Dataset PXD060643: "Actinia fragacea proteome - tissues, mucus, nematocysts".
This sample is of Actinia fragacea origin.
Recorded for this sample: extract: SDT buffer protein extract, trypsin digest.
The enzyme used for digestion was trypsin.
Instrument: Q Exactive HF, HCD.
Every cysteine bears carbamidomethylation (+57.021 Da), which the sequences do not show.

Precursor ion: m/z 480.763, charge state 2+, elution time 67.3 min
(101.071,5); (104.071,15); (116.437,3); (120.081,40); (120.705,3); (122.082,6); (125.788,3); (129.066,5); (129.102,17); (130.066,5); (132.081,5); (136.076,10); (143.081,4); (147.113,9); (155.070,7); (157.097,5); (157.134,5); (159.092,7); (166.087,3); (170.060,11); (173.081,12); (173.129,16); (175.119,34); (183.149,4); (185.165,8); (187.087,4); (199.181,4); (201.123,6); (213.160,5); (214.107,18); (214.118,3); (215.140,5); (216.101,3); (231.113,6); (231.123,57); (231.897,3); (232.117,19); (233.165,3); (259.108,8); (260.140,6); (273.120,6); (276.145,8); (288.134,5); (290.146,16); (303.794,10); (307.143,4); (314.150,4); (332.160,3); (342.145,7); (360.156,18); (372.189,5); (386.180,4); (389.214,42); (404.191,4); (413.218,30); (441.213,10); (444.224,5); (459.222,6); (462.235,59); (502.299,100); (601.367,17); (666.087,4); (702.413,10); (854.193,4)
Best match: (pyro)-QFTVLVDR (confidence 0.99)
Modifications: cyclisation to pyroglutamate on the N-terminus; Molecular formula: C44H69N11O13; Bond coverage: 6 of 7; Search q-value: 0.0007; From protein: Alpha-mannosidase (LOC116289045, A0A6P8HGV7); Protein positions: 777-784
Matched peaks: 502.299 y4+, 389.214 y3+, 120.081 immonium F, 175.119 y1+, 360.156 b3+, 601.367 y5+, 290.146 y2+, 173.129 internal-TV-CO, 702.413 y6+, 441.213 b4-H2O+, 259.108 b2+, 185.165 internal-VL-CO, 342.145 b3-H2O+, 459.222 b4+, 273.120 y2-NH3+, 201.123 internal-TV, 231.113 a2+, 213.160 internal-VL, 372.189 y3-NH3+, 101.071 immonium Q, 332.160 a3+